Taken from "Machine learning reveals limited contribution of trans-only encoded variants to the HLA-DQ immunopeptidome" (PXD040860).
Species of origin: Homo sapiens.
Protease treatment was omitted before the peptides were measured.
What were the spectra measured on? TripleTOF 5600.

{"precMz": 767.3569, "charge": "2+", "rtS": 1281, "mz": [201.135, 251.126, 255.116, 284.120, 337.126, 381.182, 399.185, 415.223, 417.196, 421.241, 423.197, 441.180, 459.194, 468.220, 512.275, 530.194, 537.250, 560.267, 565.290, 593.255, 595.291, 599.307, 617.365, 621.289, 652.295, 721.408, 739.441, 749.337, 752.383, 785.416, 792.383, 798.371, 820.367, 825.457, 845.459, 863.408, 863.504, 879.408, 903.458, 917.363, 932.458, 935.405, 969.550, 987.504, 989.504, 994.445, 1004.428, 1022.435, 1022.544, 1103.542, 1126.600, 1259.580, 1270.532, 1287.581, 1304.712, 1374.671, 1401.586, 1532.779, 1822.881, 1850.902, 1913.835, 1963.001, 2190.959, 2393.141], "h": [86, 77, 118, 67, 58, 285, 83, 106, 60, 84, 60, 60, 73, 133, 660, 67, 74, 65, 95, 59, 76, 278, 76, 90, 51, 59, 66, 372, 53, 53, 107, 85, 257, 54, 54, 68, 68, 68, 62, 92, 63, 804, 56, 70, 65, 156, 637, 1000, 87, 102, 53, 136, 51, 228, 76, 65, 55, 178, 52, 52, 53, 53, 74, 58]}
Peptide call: DRWYQADSPPADL
Confidence in the match: almost certain
Other possibilities: none
Mods: none
Calculated monoisotopic mass: 1532.6896 Da
Mass error: +6.3 ppm
Bond coverage: 7 of 12
Source protein: 45 kDa calcium-binding protein (SDF4, Q9BRK5)
Organism: Homo sapiens
Assignments: 415.223 (y4), 459.194 (b7-H2O 2+), 512.275 (y5), 599.307 (y6), 621.289 (b4), 749.337 (b5), 792.383 (a6), 820.367 (b6), 935.405 (b7), 994.445 (a8), 1004.428 (b8-H2O), 1022.435 (b8), 1259.580 (a11), 1287.581 (b11)